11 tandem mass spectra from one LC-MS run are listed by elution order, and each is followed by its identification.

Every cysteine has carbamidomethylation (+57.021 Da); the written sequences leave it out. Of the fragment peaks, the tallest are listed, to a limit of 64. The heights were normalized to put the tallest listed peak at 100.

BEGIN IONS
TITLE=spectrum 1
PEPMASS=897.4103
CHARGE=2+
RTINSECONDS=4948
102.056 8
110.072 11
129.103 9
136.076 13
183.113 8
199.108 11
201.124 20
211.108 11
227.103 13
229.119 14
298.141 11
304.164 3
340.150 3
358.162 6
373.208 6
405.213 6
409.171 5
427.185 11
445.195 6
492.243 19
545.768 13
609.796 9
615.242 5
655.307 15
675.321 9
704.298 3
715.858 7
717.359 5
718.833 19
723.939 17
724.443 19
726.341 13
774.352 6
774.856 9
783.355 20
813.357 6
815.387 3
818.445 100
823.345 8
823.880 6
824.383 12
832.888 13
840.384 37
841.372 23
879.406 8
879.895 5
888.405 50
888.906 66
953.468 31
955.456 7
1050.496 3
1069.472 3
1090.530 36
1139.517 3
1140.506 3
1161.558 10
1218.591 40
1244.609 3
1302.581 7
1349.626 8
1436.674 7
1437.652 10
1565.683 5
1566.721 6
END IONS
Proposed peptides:
1. EVESMGAHLNAYSTRE	near certain, 99%
Precursor mass error: +0.6 ppm | Precursor neutral mass: 1792.806 Da | Residues whose order the peaks leave open: none
Matched peaks:
* 304.164 = y2
* 405.213 = y3
* 492.243 = y4
* 655.307 = y5
* 726.341 = y6
* 840.384 = y7
* 953.468 = y8
* 1090.530 = y9
* 545.768 = y9²⁺
* 1161.558 = y10
* 1218.591 = y11
* 609.796 = y11²⁺
* 1349.626 = y12
* 675.321 = y12²⁺
* 1436.674 = y13
* 718.833 = y13²⁺
* 1565.683 = y14
* 783.355 = y14²⁺
* 832.888 = y15²⁺
* 229.119 = b2
* 358.162 = b3
* 445.195 = b4
* 704.298 = b7
* 1139.517 = b11
* 1302.581 = b12
* 823.880 = b15²⁺
* 774.352 = y14-H2O²⁺
* 824.383 = y15-NH3²⁺
* 211.108 = b2-H2O
* 340.150 = b3-H2O
* 427.185 = b4-H2O
* 615.242 = b6-H2O
* 823.345 = b8-H2O
* 102.056 = a1
* 201.124 = a2
* 888.405 = precursor-H2O²⁺
* 888.906 = precursor-NH3²⁺
* 110.072 = imm(H)
* 136.076 = imm(Y)
* 774.856 = y14-H2O²⁺ iso1

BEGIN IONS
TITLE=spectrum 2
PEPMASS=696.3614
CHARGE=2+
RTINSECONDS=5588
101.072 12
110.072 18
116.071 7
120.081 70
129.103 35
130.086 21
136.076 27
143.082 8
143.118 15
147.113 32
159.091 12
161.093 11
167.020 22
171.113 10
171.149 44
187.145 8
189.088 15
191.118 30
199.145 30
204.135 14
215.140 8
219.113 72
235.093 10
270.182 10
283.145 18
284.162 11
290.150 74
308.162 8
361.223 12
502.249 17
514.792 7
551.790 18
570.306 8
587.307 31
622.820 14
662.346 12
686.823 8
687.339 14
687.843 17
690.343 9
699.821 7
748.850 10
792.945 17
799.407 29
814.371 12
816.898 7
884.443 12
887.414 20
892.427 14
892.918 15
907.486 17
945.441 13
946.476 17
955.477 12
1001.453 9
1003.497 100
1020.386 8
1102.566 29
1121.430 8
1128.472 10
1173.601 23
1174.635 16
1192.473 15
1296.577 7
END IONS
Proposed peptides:
1. FAAVGFHRGLTSE	very likely, 90%
Precursor mass error: +6.4 ppm | Precursor neutral mass: 1390.708 Da | Residues whose order the peaks leave open: F1-A2, R8-T11, S12-E13
Matched peaks:
* 235.093 = y2
* 662.346 = y6
* 799.407 = y7
* 946.476 = y8
* 1003.497 = y9
* 502.249 = y9²⁺
* 1102.566 = y10
* 551.790 = y10²⁺
* 1173.601 = y11
* 587.307 = y11²⁺
* 219.113 = b2
* 290.150 = b3
* 570.306 = b11-H2O²⁺
* 191.118 = a2
* 687.843 = precursor-NH3²⁺
* 143.082 = int AA
* 143.118 = int AV-CO
* 161.093 = int TS-CO
* 171.113 = int AV
* 187.145 = int LT-CO
* 189.088 = int TS
* 215.140 = int LT
* 110.072 = imm(H)
* 120.081 = imm(F)

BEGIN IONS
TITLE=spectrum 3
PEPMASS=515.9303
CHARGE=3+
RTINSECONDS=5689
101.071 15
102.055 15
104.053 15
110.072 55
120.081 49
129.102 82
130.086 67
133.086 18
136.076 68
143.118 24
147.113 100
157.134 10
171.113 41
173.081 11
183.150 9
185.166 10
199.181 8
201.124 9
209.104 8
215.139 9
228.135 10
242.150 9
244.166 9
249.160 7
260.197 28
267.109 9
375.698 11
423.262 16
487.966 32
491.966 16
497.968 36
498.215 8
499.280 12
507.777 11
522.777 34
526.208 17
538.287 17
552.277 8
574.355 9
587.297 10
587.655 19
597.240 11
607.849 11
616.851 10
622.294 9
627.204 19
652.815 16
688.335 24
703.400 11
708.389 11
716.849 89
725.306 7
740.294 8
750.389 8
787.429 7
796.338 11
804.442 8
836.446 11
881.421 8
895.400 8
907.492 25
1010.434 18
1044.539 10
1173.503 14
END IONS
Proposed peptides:
1. LGAMEHAQAVDYIK	near certain, 99%
Precursor mass error: +2.2 ppm | Precursor neutral mass: 1544.769 Da | Residues whose order the peaks leave open: A9-V10
Matched peaks:
* 147.113 = y1
* 260.197 = y2
* 423.262 = y3
* 538.287 = y4
* 708.389 = y6
* 836.446 = y7
* 907.492 = y8
* 1044.539 = y9
* 522.777 = y9²⁺
* 587.297 = y10²⁺
* 652.815 = y11²⁺
* 688.335 = y12²⁺
* 716.849 = y13²⁺
* 171.113 = b2
* 242.150 = b3
* 129.102 = y1-H2O
* 130.086 = y1-NH3
* 143.118 = a2
* 209.104 = int HA
* 267.109 = int EH
* 101.071 = imm(Q)
* 102.055 = imm(E)
* 104.053 = imm(M)
* 110.072 = imm(H)
* 136.076 = imm(Y)

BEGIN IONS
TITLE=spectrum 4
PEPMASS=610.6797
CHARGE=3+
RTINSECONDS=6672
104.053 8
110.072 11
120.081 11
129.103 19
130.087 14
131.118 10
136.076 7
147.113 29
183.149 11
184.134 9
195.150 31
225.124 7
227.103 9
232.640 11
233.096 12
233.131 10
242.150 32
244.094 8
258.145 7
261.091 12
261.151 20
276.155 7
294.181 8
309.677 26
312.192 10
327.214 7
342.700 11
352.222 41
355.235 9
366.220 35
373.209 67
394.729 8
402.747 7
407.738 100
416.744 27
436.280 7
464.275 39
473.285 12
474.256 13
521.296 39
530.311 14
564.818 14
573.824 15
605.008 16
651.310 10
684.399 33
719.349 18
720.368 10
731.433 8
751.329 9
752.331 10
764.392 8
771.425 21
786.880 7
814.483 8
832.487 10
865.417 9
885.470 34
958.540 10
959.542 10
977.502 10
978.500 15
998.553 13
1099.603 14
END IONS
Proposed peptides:
1. RGLHGPLTLNSPLTPEK	near certain, 99%
Precursor mass error: +0.7 ppm | Precursor neutral mass: 1829.017 Da | Residues whose order the peaks leave open: R1-L3, P12-L13
Matched peaks:
* 147.113 = y1
* 276.155 = y2
* 373.209 = y3
* 474.256 = y4
* 684.399 = y6
* 342.700 = y6²⁺
* 771.425 = y7
* 885.470 = y8
* 998.553 = y9
* 1099.603 = y10
* 327.214 = b3
* 464.275 = b4
* 232.640 = b4²⁺
* 521.296 = b5
* 261.151 = b5²⁺
* 309.677 = b6²⁺
* 731.433 = b7
* 366.220 = b7²⁺
* 832.487 = b8
* 416.744 = b8²⁺
* 473.285 = b9²⁺
* 530.311 = b10²⁺
* 573.824 = b11²⁺
* 129.103 = y1-H2O
* 130.087 = y1-NH3
* 258.145 = y2-H2O
* 407.738 = b8-H2O²⁺
* 564.818 = b11-H2O²⁺
* 436.280 = a4
* 605.008 = precursor-NH3³⁺
* 227.103 = int PE
* 294.181 = int PLT-H2O
* 312.192 = int PLT
* 110.072 = imm(H)

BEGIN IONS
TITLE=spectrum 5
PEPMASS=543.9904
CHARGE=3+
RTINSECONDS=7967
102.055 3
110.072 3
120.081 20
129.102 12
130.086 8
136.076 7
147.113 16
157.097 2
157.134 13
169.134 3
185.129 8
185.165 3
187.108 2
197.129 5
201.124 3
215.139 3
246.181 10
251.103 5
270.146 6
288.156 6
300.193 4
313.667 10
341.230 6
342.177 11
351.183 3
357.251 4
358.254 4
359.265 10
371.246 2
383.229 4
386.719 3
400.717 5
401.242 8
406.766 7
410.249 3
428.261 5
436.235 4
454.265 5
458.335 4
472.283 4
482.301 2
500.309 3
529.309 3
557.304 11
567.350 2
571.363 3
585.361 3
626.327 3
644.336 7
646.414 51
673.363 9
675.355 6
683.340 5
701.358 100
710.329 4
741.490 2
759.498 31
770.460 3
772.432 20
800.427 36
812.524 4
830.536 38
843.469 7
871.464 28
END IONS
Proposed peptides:
1. RAISESGVALTSVLVK	near certain, 99%
Precursor mass error: +2.0 ppm | Precursor neutral mass: 1628.949 Da | Residues whose order the peaks leave open: R1-I3, T11-S12
Matched peaks:
* 147.113 = y1
* 246.181 = y2
* 359.265 = y3
* 458.335 = y4
* 646.414 = y6
* 759.498 = y7
* 830.536 = y8
* 341.230 = b3
* 428.261 = b4
* 557.304 = b5
* 644.336 = b6
* 701.358 = b7
* 351.183 = b7²⁺
* 800.427 = b8
* 400.717 = b8²⁺
* 871.464 = b9
* 436.235 = b9²⁺
* 129.102 = y1-H2O
* 130.086 = y1-NH3
* 741.490 = y7-H2O
* 371.246 = y7-H2O²⁺
* 812.524 = y8-H2O
* 406.766 = y8-H2O²⁺
* 410.249 = b4-H2O
* 626.327 = b6-H2O
* 313.667 = b6-H2O²⁺
* 342.177 = b7-H2O²⁺
* 529.309 = a5
* 673.363 = a7
* 772.432 = a8
* 843.469 = a9
* 157.097 = int GV
* 157.134 = int AI-CO
* 185.129 = int AI
* 187.108 = int SV
* 197.129 = int LT-H2O
* 201.124 = int IS
* 215.139 = int LT
* 270.146 = int TSV-H2O
* 288.156 = int TSV
* 300.193 = int SVL
* 401.242 = int LTSV
* 102.055 = imm(E)

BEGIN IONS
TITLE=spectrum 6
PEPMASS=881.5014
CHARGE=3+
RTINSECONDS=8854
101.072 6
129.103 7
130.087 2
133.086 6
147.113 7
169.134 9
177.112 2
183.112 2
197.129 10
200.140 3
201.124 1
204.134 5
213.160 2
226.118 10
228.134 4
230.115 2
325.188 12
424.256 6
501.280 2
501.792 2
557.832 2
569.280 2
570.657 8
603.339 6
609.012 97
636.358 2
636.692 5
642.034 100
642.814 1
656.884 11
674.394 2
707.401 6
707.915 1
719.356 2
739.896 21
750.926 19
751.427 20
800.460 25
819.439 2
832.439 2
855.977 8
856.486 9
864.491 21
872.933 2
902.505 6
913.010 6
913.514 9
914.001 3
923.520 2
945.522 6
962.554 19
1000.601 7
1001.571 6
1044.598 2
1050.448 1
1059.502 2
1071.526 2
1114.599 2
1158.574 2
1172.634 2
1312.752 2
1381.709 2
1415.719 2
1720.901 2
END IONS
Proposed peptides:
1. (+42.01)-RYTKKVPQVSTPTLVEVSRNLGK	near certain, 99%
Precursor mass error: -3.5 ppm | Precursor neutral mass: 2641.482 Da | Residues whose order the peaks leave open: R1-K5, P12-T13, E16-V17, S18-L21
Matched peaks:
* 147.113 = y1
* 204.134 = y2
* 674.394 = y6
* 902.505 = y8
* 1001.571 = y9
* 557.832 = y10²⁺
* 1312.752 = y12
* 656.884 = y12²⁺
* 707.401 = y13²⁺
* 750.926 = y14²⁺
* 800.460 = y15²⁺
* 864.491 = y16²⁺
* 913.010 = y17²⁺
* 962.554 = y18²⁺
* 129.103 = y1-H2O
* 130.087 = y1-NH3
* 855.977 = y16-NH3²⁺
* 325.188 = int VPQ
* 424.256 = int VPQV
* 101.072 = imm(Q)
* 751.427 = y14²⁺ iso1
* 856.486 = y16-NH3²⁺ iso1
* 913.514 = y17²⁺ iso1

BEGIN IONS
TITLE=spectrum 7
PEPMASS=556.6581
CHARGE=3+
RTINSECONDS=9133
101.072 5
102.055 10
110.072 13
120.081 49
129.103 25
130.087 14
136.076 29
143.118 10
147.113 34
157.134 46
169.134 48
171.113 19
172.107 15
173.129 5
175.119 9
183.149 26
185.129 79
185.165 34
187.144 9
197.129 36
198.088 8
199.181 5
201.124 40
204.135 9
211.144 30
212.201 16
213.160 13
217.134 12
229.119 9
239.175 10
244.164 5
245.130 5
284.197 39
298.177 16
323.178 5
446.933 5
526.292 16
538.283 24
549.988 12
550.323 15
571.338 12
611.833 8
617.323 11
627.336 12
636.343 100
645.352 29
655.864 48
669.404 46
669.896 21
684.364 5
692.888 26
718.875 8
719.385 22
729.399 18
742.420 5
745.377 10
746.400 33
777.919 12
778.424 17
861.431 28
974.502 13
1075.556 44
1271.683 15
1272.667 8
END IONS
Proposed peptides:
1. IAVLPVTLDTPMNRK	near certain, 99%
Precursor mass error: +5.1 ppm | Precursor neutral mass: 1666.952 Da | Residues whose order the peaks leave open: I1-A2, P5-V6, P11-R14
Matched peaks:
* 147.113 = y1
* 645.352 = y5
* 323.178 = y5²⁺
* 746.400 = y6
* 861.431 = y7
* 974.502 = y8
* 1075.556 = y9
* 538.283 = y9²⁺
* 1271.683 = y11
* 636.343 = y11²⁺
* 692.888 = y12²⁺
* 742.420 = y13²⁺
* 185.129 = b2
* 284.197 = b3
* 129.103 = y1-H2O
* 130.087 = y1-NH3
* 627.336 = y11-H2O²⁺
* 157.134 = a2
* 143.118 = int AV-CO
* 169.134 = int PV-CO
* 171.113 = int AV
* 173.129 = int VT-CO
* 183.149 = int LP-CO
* 185.165 = int VL-CO
* 197.129 = int PV
* 201.124 = int VT
* 211.144 = int LP
* 213.160 = int VL
* 229.119 = int LD
* 298.177 = int PVT
* 526.292 = int PVTLD

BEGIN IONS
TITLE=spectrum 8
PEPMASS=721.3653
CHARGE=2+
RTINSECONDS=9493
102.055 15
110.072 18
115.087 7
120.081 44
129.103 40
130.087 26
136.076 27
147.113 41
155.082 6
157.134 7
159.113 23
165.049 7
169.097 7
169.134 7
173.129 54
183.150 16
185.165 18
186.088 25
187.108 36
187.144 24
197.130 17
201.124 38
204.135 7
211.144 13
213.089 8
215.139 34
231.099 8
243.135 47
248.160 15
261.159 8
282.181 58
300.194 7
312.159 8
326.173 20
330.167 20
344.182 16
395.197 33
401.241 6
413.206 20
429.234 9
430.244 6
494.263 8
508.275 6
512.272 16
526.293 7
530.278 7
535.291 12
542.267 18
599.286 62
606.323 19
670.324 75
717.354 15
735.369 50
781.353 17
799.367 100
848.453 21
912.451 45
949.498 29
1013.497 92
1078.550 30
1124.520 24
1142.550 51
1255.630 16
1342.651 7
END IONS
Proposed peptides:
1. VSIETIEAGFM(+15.99)TK	near certain, 99%
Precursor mass error: -0.7 ppm | Precursor neutral mass: 1440.716 Da | Residues whose order the peaks leave open: none
Matched peaks:
* 147.113 = y1
* 248.160 = y2
* 395.197 = y3
* 542.267 = y4
* 599.286 = y5
* 670.324 = y6
* 799.367 = y7
* 912.451 = y8
* 1013.497 = y9
* 1142.550 = y10
* 1255.630 = y11
* 1342.651 = y12
* 187.108 = b2
* 300.194 = b3
* 429.234 = b4
* 530.278 = b5
* 129.103 = y1-H2O
* 130.087 = y1-NH3
* 535.291 = y5-CH4SO
* 606.323 = y6-CH4SO
* 735.369 = y7-CH4SO
* 781.353 = y7-H2O
* 848.453 = y8-CH4SO
* 949.498 = y9-CH4SO
* 1078.550 = y10-CH4SO
* 1124.520 = y10-H2O
* 169.097 = b2-H2O
* 282.181 = b3-H2O
* 512.272 = b5-H2O
* 159.113 = a2
* 401.241 = a4
* 173.129 = int SI-CO
* 187.144 = int TI-CO
* 197.130 = int TI-H2O
* 201.124 = int SI
* 213.089 = int ET-H2O
* 215.139 = int TI
* 231.099 = int ET
* 243.135 = int IE
* 326.173 = int IET-H2O
* 330.167 = int SIE
* 344.182 = int IET
* 102.055 = imm(E)
* 120.081 = imm(F)

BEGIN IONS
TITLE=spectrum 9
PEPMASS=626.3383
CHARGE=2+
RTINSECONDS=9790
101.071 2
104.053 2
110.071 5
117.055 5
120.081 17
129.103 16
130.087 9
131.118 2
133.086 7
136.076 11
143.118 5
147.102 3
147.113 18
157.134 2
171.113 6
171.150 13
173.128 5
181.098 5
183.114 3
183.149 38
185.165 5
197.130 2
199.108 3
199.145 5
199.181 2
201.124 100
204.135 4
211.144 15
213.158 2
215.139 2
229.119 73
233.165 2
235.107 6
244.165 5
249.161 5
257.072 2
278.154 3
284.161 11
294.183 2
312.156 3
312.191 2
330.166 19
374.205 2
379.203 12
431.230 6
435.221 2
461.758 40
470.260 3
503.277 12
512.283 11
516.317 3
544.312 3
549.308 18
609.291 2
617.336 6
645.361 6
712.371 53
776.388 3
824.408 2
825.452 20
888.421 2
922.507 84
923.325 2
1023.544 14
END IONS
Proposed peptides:
1. DLTPIYGLTMK	near certain, 99%
Precursor mass error: +3.2 ppm | Precursor neutral mass: 1250.662 Da | Residues whose order the peaks leave open: D1-L2, G7-L8
Matched peaks:
* 147.113 = y1
* 278.154 = y2
* 379.203 = y3
* 549.308 = y5
* 712.371 = y6
* 825.452 = y7
* 922.507 = y8
* 461.758 = y8²⁺
* 512.283 = y9²⁺
* 229.119 = b2
* 330.166 = b3
* 129.103 = y1-H2O
* 130.087 = y1-NH3
* 503.277 = y9-H2O²⁺
* 312.156 = b3-H2O
* 201.124 = a2
* 617.336 = precursor-H2O²⁺
* 143.118 = int GL-CO
* 171.113 = int GL
* 181.098 = int TP-H2O
* 183.149 = int PI-CO
* 197.130 = int LT-H2O
* 199.108 = int TP
* 211.144 = int PI
* 215.139 = int LT
* 294.183 = int LTP-H2O
* 312.191 = int LTP
* 374.205 = int PIY
* 431.230 = int PIYG
* 435.221 = int YGLT
* 544.312 = int PIYGL
* 645.361 = int PIYGLT
* 104.053 = imm(M)
* 136.076 = imm(Y)

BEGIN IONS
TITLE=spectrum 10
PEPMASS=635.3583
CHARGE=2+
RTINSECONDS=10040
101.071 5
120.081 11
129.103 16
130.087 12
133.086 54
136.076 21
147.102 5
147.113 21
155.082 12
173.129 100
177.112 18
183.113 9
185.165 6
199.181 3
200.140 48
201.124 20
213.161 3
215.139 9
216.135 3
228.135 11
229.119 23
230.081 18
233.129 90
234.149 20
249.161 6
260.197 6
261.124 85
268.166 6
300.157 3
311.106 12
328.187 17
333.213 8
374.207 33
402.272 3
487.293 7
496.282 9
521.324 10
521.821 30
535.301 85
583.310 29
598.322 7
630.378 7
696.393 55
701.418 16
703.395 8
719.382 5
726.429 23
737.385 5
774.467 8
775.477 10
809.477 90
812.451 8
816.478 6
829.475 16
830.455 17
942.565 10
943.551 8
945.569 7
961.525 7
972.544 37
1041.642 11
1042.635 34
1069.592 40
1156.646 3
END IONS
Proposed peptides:
1. SIPYIISYVSK	near certain, 99%
Precursor mass error: +0.3 ppm | Precursor neutral mass: 1268.702 Da | Residues whose order the peaks leave open: S1-I2, V9-S10
Matched peaks:
* 147.113 = y1
* 333.213 = y3
* 496.282 = y4
* 583.310 = y5
* 696.393 = y6
* 809.477 = y7
* 972.544 = y8
* 1069.592 = y9
* 535.301 = y9²⁺
* 201.124 = b2
* 129.103 = y1-H2O
* 130.087 = y1-NH3
* 216.135 = y2-H2O
* 183.113 = b2-H2O
* 173.129 = a2
* 233.129 = int PY-CO
* 261.124 = int PY
* 374.207 = int IPY
* 487.293 = int IPYI
* 737.385 = int PYIISY
* 136.076 = imm(Y)

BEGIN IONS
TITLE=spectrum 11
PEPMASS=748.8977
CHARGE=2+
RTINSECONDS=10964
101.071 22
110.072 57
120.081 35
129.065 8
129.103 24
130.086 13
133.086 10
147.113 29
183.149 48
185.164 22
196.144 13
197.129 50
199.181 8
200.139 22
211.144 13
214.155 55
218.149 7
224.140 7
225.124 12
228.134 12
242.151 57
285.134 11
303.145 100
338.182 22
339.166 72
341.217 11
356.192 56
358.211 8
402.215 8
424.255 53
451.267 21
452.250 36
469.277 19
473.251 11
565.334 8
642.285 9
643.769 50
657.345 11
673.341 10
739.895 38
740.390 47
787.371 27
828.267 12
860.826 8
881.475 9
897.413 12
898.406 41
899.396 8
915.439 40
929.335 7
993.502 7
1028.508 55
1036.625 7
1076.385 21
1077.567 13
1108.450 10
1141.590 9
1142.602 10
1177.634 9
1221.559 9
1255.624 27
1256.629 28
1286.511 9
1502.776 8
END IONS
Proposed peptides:
1. QLNIIQNAEAVHF	near certain, 99%
Precursor mass error: +1.7 ppm | Precursor neutral mass: 1495.781 Da | Residues whose order the peaks leave open: Q1-L2, A8-E9, H12-F13
Matched peaks:
* 303.145 = y2
* 402.215 = y3
* 473.251 = y4
* 673.341 = y6
* 787.371 = y7
* 915.439 = y8
* 1028.508 = y9
* 1141.590 = y10
* 1255.624 = y11
* 242.151 = b2
* 356.192 = b3
* 469.277 = b4
* 285.134 = y2-H2O
* 897.413 = y8-H2O
* 898.406 = y8-NH3
* 224.140 = b2-H2O
* 225.124 = b2-NH3
* 338.182 = b3-H2O
* 339.166 = b3-NH3
* 451.267 = b4-H2O
* 452.250 = b4-NH3
* 565.334 = b5-NH3
* 1077.567 = b10-H2O
* 1177.634 = b11-NH3
* 657.345 = b12-H2O²⁺
* 101.071 = a1
* 214.155 = a2
* 739.895 = precursor-H2O²⁺
* 740.390 = precursor-NH3²⁺
* 200.139 = int LN-CO
* 228.134 = int LN
* 341.217 = int LNI
* 110.072 = imm(H)
* 120.081 = imm(F)
* 1142.602 = y10 iso1
* 1256.629 = y11 iso1

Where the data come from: The origin of the sample is Homo sapiens. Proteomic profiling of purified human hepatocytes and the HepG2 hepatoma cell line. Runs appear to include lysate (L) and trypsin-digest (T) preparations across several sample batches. Experimental condition: method: Q Exactive, LC-MS/MS. The spectra were recorded with HCD fragmentation.